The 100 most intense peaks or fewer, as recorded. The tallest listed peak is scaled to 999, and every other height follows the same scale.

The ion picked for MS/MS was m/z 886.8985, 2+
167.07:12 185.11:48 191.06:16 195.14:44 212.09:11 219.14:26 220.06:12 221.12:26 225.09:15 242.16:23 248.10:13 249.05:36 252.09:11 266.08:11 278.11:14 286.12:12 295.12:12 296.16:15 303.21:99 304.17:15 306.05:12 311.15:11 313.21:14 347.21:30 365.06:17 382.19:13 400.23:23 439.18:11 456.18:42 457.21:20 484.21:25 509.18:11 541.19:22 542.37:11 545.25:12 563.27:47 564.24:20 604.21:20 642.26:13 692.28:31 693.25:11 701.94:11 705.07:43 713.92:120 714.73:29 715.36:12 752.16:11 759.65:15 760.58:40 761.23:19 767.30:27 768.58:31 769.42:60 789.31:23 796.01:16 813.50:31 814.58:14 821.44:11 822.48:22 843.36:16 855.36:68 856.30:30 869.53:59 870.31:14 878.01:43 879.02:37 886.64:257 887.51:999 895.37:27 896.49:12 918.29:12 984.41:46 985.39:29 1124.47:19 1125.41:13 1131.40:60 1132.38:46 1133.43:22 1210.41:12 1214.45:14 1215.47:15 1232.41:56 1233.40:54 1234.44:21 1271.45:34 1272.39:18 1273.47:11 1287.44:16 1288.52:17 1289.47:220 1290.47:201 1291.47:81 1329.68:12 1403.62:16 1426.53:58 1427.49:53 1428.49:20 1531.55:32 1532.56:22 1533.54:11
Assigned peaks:
* 185.11 = y1
* 313.21 = y2
* 400.23 = y3
* 563.27 = y4
* 692.28 = y5
* 855.36 = y6
* 984.41 = y7
* 1131.40 = y8
* 1232.41 = y9
* 1289.47 = y10
* 1426.53 = y11
* 713.92 = y11++
* 813.50 = y13++
* 219.14 = b2
* 347.21 = b3
* 484.21 = b4
* 541.19 = b5
* 642.26 = b6
* 789.31 = b7
* 918.29 = b8
* 1210.41 = b10
* 167.07 = y1-H2O
* 295.12 = y2-H2O
* 296.16 = y2-NH3
* 382.19 = y3-H2O
* 545.25 = y4-H2O
* 1214.45 = y9-H2O
* 1215.47 = y9-NH3
* 191.06 = a2
* 456.18 = a4
* 878.01 = p-H2O++
* 564.24 = y4 isotope
* 693.25 = y5 isotope
* 856.30 = y6 isotope
* 985.39 = y7 isotope
* 1132.38 = y8 isotope
* 1233.40 = y9 isotope
* 1290.47 = y10 isotope
* 1427.49 = y11 isotope
What it could be:
  FAQHGTFEYEYSQR[Label:13C(6)15N(4)]: 99%
Formula: C74[13C]6H107N17[15N]4O25
Theoretical neutral mass: 1771.7830 Da
Precursor mass error: -0.3 ppm
Explained intensity: 38%
Bonds covered: 13 of 13
From protein: Splicing factor, proline- and glutamine-rich (SFPQ, P23246)
Neutral mass: 1771.782 Da
Order not shown by the fragments: none

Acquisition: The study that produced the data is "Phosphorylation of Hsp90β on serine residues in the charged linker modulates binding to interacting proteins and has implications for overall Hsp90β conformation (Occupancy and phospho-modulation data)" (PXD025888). Sample origin: Homo sapiens. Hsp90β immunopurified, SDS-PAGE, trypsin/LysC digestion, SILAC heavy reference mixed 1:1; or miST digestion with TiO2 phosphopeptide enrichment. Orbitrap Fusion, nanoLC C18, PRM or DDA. Recorded on Orbitrap Fusion. MS2 resolution: low (0.5 m/z tolerance).